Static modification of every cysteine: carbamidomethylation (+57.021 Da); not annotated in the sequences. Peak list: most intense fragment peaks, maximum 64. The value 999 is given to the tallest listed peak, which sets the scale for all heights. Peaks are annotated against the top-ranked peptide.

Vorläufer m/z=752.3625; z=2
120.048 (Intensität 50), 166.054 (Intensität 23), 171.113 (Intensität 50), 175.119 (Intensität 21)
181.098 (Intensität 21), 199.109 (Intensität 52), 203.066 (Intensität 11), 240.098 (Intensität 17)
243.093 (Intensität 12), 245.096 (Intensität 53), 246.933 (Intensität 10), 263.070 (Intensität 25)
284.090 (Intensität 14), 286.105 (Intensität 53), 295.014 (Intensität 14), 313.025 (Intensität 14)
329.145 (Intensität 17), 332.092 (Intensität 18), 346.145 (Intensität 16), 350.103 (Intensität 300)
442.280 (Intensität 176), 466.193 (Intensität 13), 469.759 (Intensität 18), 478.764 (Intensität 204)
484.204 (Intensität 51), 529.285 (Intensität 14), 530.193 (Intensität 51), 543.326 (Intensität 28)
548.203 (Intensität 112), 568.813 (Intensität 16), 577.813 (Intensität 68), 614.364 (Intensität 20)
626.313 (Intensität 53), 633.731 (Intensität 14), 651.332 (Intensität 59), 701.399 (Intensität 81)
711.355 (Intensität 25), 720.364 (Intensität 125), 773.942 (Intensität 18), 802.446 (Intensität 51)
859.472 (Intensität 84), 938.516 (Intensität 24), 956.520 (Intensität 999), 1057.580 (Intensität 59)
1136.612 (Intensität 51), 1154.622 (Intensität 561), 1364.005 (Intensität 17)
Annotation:
175.119  y1
442.280  y4
543.326  y5
614.364  y6
701.399  y7
802.446  y8
859.472  y9
956.520  y10
478.764  y10^2
529.285  y11^2
1154.622  y12
577.813  y12^2
651.332  y13^2
203.066  b2
350.103  b3
548.203  b5
938.516  y10-H2O
469.759  y10-H2O^2
1136.612  y12-H2O
568.813  y12-H2O^2
286.105  b3-CH4SO
332.092  b3-H2O
484.204  b5-CH4SO
530.193  b5-H2O
720.364  precursor-CH4SO^2
171.113  internal GL
181.098  internal PT-H2O
199.109  internal PT
245.096  internal M[+15.9949]P
263.070  internal DM[+15.9949]
346.145  internal M[+15.9949]PT
Ranking:
1. SDM[+15.9949]PTPGTSATPGLR | near certain
PTMs: oxidation on M3; Error: +4.6 ppm; Explained intensity: 90%; Protein's organism: Homo sapiens; Neutral mass: 1502.710 Da; Stretches of unproven order: S1-D2, P12-L14

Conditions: Sample source (organism): Homo sapiens. The digest was prepared with trypsin. Ions fragmented via HCD.